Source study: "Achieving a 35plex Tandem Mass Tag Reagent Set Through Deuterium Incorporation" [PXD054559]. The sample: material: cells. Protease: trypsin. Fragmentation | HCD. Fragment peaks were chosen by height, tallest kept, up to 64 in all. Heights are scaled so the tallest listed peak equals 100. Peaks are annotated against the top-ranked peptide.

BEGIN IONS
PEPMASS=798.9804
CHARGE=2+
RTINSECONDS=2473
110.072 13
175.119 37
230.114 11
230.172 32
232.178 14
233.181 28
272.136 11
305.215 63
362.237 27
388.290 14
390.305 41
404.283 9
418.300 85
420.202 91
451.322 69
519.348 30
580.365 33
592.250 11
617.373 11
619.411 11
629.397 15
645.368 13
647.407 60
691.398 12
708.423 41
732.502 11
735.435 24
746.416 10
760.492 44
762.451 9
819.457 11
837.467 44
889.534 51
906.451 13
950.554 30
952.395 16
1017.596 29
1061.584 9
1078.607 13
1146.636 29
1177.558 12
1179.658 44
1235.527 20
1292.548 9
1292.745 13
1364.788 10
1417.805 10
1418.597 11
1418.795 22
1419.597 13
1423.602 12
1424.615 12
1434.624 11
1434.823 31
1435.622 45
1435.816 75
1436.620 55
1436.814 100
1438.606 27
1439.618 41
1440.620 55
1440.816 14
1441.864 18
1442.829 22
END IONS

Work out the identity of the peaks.
m/z 305.215: tag ion
m/z 390.305: a1
m/z 418.300: b1
m/z 451.322: y1
m/z 519.348: b2
m/z 580.365: y2
m/z 619.411: a3
m/z 629.397: b3-H2O
m/z 647.407: b3
m/z 691.398: y3-NH3
m/z 708.423: y3
m/z 760.492: b4
m/z 819.457: y4-H2O
m/z 837.467: y4
m/z 889.534: b5
m/z 950.554: y5
m/z 1017.596: b6
m/z 1061.584: y6-NH3
m/z 1078.607: y6
m/z 1146.636: b7
m/z 1179.658: y7

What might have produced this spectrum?
(+304.21)-ITQLEQEK(+304.21)
ID confidence: near certain
Looks chimeric with: (+304.21)-GPWTC(+57.02)VGDMNR (2+), giving y1 175.119, y3 420.202, y5 592.250, b3 645.368, b4 746.416, b5 906.451, y8 952.395, y10 1235.527